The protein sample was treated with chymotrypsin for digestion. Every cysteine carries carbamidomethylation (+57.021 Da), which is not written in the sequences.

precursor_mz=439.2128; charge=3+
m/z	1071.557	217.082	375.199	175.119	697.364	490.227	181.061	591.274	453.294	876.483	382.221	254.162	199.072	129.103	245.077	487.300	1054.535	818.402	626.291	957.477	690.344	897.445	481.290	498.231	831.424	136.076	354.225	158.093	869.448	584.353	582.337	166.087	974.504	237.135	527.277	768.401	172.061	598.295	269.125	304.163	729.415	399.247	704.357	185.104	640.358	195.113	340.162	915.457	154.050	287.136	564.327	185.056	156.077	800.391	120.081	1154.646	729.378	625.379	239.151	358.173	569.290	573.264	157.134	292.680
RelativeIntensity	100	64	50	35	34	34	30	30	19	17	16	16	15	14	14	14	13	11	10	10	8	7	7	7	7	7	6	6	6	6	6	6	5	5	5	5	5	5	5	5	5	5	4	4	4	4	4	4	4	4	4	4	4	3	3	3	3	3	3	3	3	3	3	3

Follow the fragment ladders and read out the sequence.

The precursor appears at m/z 439.2128 with charge 3+; its neutral mass is 1314.617 Da.

y ions: C-terminus first, starting mass water plus a proton (19.018):
y1 175.119: +156.101 = R
y2 304.163: +129.044 = E
y3 375.199: +71.036 = A
y4 490.227: +115.028 = D
y5 591.274: +101.047 = T
y6 690.344: +99.070 = V
y7 818.402: +128.058 = Q
y8 974.504: +156.102 = R
y9 1071.557: +97.053 = P
Step from the final y ion to the whole peptide (MH+): 244.07 = a mass that would fit D + E

b ladder, starting at 1.007 for a proton, read from the N-terminus:
b2 245.077: +244.070 = a mass that would fit D + E, or M(+15.99) + P
b4 498.231: +253.154 = a mass that would fit P + R
b5 626.291: +128.060 = Q

Result: [244.070 Da]PRQVTDAER, incomplete where a mass is shown.

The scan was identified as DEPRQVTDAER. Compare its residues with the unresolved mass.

DE accounts for the 244.070 gap (calc. 244.070).
Calculated mass 1314.616 Da; observed 1314.617 Da.

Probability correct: 0.99
Assigned peaks:
175.12  y1
304.16  y2
375.20  y3
490.23  y4
591.27  y5
690.34  y6
818.40  y7
974.50  y8
1071.56  y9
245.08  b2
498.23  b4
626.29  b5
158.09  y1-NH3
287.14  y2-NH3
358.17  y3-NH3
573.26  y5-H2O
800.39  y7-H2O
957.48  y8-NH3
1054.54  y9-NH3
527.28  y9-H2O^2
217.08  a2
598.30  a5
254.16  internal PR
382.22  internal PRQ
481.29  internal PRQV
582.34  internal PRQVT
697.36  internal PRQVTD